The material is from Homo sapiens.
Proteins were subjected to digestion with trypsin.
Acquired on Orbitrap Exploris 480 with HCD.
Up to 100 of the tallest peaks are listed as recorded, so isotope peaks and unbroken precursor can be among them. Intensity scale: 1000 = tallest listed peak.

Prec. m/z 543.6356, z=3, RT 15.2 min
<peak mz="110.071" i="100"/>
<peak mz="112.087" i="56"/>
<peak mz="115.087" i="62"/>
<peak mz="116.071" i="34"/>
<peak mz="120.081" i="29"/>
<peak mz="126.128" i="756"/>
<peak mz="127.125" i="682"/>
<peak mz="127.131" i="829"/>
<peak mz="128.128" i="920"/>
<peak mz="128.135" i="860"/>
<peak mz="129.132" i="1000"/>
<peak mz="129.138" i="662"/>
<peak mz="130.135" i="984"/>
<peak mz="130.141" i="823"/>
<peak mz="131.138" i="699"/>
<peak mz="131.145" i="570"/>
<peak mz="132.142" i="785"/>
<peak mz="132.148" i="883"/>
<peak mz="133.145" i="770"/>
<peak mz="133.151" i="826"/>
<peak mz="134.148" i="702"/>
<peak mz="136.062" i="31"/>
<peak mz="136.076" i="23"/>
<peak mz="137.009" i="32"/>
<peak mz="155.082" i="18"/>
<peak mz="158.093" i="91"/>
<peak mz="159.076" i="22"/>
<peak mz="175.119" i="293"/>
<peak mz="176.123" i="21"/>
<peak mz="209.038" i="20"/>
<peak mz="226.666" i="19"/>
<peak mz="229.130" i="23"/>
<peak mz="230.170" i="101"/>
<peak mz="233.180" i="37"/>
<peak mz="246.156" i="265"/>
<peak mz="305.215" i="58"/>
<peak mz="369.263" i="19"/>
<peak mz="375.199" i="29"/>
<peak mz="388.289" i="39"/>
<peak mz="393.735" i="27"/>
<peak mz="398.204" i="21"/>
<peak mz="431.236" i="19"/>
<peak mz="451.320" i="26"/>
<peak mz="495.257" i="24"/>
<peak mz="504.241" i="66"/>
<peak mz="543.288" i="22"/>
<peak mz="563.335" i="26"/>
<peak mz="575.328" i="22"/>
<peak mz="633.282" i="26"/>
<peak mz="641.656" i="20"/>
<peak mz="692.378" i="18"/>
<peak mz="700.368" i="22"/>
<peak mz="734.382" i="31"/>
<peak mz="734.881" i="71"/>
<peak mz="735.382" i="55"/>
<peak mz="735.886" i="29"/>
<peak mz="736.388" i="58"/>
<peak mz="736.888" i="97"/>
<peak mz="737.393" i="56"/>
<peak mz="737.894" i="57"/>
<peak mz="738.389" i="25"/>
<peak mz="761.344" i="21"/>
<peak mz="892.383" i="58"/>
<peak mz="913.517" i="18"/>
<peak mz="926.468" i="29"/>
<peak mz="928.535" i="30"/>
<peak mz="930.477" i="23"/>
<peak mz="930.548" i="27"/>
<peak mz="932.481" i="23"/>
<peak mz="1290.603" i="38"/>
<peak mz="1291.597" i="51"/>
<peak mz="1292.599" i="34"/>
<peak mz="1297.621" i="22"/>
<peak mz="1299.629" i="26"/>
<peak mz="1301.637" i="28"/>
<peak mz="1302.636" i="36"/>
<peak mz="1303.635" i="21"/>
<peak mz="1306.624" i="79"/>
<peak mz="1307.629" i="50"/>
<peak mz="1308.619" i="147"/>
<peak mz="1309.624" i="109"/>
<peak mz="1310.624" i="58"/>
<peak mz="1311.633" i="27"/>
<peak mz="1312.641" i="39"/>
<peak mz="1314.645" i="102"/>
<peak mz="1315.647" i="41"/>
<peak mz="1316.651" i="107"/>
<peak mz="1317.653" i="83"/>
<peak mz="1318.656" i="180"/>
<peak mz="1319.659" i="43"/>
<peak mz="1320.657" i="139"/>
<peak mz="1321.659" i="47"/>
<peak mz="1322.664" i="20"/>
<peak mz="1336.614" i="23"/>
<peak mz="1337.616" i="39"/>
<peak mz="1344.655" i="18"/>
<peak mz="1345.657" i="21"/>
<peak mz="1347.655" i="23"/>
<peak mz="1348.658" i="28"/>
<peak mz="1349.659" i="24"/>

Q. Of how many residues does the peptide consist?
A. The peptide has 8 residues.

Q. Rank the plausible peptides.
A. {"[TMTpro]-K[TMTpro]MQEEEAR": 0.99}

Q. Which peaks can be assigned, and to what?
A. 112.087 = immonium R-NH3 | 126.128 = reporter | 127.125 = reporter | 127.131 = reporter | 128.128 = reporter | 128.135 = reporter | 129.132 = reporter | 129.138 = reporter | 130.135 = reporter | 130.141 = reporter | 131.138 = reporter | 131.145 = reporter | 132.142 = reporter | 132.148 = reporter | 133.145 = reporter | 133.151 = reporter | 134.148 = reporter | 158.093 = y1-NH3 | 175.119 = y1 | 176.123 = y1 13C | 229.130 = y2-NH3 | 246.156 = y2 | 305.215 = tag ion | 369.263 = b1++ | 375.199 = y3 | 504.241 = y4 | 563.335 = b4++ | 633.282 = y5 | 692.378 = b6++ | 761.344 = y6 | 892.383 = y7

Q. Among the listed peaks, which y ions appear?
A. y1, y2, y3, y4, y5, y6 and y7.